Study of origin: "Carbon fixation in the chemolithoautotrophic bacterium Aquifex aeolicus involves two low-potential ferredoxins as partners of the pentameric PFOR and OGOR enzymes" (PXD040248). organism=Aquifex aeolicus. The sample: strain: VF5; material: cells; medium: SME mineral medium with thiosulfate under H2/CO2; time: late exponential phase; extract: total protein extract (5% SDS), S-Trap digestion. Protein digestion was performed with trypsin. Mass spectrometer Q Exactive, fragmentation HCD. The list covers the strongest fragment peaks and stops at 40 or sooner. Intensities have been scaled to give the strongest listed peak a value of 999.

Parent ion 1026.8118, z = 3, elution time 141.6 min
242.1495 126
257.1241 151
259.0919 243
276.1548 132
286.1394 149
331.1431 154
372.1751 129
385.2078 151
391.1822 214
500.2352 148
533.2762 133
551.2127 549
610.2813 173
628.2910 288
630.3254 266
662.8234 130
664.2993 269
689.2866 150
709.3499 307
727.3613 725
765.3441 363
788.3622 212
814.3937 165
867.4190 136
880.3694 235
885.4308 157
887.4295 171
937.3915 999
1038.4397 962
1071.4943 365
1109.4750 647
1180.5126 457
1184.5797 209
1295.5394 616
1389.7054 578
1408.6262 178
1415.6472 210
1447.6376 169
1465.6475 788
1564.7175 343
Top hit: EEIQQVSAGEIC(cam)AVVGLDAATGDTLC(cam)DEK
Reliability: confident, 99%
Calculated mass: 3077.4169 Da
Error: -1.1 ppm
Share of listed intensity explained: 87%
Species: Aquifex aeolicus
Neutral mass: 3077.414 Da
What each peak is: 276.1548 y2 +EK, 391.1822 y3 +D, 551.2127 y4 +C(cam), 664.2993 y5 +L, 765.3441 y6 +T, 880.3694 y7 +D, 937.3915 y8 +G, 1038.4397 y9 +T, 1109.4750 y10 +A, 1180.5126 y11 +A, 1295.5394 y12 +D, 1408.6262 y13 +L, 1465.6475 y14 +G, 1564.7175 y15 +V, 259.0919 b2 +EE, 372.1751 b3 +I, 500.2352 b4 +Q, 628.2910 b5 +Q, 727.3613 b6 +V, 814.3937 b7 +S, 885.4308 b8 +A, 1071.4943 b10 +GE, 1184.5797 b11 +I, 1415.6472 b13 +C(cam)A, 1447.6376 y14-18, 610.2813 b5-18, 709.3499 b6-18, 867.4190 b8-18, 242.1495 internal IQ, 257.1241 internal QQ, 286.1394 internal GLD, 331.1431 internal C(cam)AV, 385.2078 internal VGLD